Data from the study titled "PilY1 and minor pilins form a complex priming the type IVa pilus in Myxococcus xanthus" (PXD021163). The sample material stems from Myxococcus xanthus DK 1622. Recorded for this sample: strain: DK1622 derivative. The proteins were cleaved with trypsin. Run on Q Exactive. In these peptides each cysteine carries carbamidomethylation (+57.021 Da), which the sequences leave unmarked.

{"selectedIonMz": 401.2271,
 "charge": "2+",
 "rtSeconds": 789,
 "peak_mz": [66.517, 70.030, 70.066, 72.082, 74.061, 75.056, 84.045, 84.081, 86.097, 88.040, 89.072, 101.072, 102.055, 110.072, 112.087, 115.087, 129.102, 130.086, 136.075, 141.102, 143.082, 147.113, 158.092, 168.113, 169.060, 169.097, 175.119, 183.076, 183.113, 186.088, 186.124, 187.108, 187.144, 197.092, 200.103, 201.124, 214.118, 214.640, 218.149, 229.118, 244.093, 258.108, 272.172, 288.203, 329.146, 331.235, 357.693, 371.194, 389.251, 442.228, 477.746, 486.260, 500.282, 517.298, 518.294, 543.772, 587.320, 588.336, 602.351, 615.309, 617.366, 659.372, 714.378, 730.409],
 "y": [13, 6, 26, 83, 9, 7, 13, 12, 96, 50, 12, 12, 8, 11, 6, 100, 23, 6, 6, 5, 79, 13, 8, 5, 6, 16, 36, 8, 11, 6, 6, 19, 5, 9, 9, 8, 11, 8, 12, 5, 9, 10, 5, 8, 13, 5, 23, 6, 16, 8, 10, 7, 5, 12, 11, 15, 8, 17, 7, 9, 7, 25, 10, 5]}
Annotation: 147.113 [y1 +K] | 218.149 [y2 +A] | 331.235 [y3 +L] | 517.298 [y5 +DA] | 588.336 [y6 +A] | 659.372 [y7 +A] | 730.409 [y8 +A] | 143.082 [b2 +AA] | 214.118 [b3 +A] | 129.102 [y1-H2O] | 130.086 [y1-NH3] | 201.124 [y2-NH3] | 115.087 [a2] | 186.124 [a3] | 258.108 [int(AAD)] | 329.146 [int(AAAD)] | 371.194 [int(ADAL)] | 84.081 [Imm-K-NH3] | 86.097 [Imm-L/I] | 88.040 [Imm-D]
Call: AAAADALAK
Reliability: confident, 99%
PTMs: none; Chemical formula: C34H60N10O12; Calculated mass: 800.4392 Da; Precursor error: +0.5 ppm; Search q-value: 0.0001; Residues whose order the peaks leave open: D5-A6